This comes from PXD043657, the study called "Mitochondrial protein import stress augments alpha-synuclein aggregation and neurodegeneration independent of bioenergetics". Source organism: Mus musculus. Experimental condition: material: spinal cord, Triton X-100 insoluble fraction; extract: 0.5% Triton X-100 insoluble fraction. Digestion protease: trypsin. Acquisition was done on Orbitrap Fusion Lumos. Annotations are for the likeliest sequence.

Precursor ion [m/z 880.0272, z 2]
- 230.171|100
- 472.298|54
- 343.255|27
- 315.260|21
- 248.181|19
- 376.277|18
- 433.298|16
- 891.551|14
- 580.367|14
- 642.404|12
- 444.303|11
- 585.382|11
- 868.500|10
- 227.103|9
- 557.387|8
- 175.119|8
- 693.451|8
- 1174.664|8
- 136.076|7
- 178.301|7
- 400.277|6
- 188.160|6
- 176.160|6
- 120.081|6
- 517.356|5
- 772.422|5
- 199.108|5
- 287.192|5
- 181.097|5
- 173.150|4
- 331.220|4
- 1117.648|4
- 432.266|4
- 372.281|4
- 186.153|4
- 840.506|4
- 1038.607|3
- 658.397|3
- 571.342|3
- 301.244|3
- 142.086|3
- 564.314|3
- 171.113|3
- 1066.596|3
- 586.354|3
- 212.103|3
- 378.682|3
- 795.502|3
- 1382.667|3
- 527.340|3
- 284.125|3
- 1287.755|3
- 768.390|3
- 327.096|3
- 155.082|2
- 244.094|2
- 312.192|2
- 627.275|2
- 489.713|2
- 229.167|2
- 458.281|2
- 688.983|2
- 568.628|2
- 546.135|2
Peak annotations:
y1	376.277
y2	433.298
y3	580.367
y4	693.451
y6	891.551
y8	1117.648
y9	1174.664
y10	1287.755
b1	343.255
b2	472.298
b3	585.382
b4	642.404
b6	868.500
b8	1066.596
a1	315.260
a2	444.303
a3	557.387
a6	840.506
a8	1038.607
GP internal	155.082
IG internal	171.113
PT-18 internal	181.097
PT internal	199.108
PE internal	227.103
GPE internal	284.125
PTL internal	312.192
F immonium	120.081
intact tag	230.171
Peptide: [TMT6plex]-IEIGPEPTLFGK[TMT6plex]
Confidence: 99%
PTMs: a TMT 6/10/11-plex tag on the N-terminus and a TMT 6/10/11-plex tag on K12
Elemental formula: C77[13C]8H137N15[15N]2O22
Precursor mass error: +3.7 ppm
Intensity explained: 72%
Bonds covered: 9 of 11
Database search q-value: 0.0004
Protein match: Phosphatidylinositide phosphatase SAC2 (Inpp5f, Q8CDA1)
Location: 675-686
Residues the ladder does not order: P5-E6, P7-T8